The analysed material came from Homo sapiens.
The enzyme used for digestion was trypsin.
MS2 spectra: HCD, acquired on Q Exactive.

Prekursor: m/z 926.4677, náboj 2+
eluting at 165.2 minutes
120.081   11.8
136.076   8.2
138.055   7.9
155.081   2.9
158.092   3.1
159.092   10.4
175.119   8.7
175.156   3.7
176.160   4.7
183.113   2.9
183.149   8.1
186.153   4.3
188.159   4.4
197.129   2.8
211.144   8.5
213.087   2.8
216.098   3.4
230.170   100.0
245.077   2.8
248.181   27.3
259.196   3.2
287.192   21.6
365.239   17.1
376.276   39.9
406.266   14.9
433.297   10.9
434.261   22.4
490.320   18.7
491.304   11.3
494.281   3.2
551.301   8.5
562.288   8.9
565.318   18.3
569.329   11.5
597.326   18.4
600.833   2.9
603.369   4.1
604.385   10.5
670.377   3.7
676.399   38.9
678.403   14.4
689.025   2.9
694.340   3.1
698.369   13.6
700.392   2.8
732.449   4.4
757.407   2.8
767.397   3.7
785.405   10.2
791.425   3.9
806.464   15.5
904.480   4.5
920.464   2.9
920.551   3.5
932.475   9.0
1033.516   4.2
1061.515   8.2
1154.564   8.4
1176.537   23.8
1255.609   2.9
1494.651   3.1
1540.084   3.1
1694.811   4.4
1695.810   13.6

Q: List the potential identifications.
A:
#1 [TMT6plex]-GFYTSFEDWGGK[TMT6plex]	99%

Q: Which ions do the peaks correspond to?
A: 120.081 is Imm-F; 136.076 is Imm-Y; 159.092 is Imm-W; 230.170 is whole tag; 245.077 is int(ED); 259.196 is a1; 287.192 is b1; 376.276 is y1; 406.266 is a2; 433.297 is y2; 434.261 is b2; 490.320 is y3; 569.329 is a3; 597.326 is b3; 670.377 is a4; 676.399 is y4; 698.369 is b4; 757.407 is a5; 767.397 is b5-H2O; 785.405 is b5; 791.425 is y5; 904.480 is a6; 920.464 is y6; 932.475 is b6; 1033.516 is a7; 1061.515 is b7; 1154.564 is y8; 1176.537 is b8; 1255.609 is y9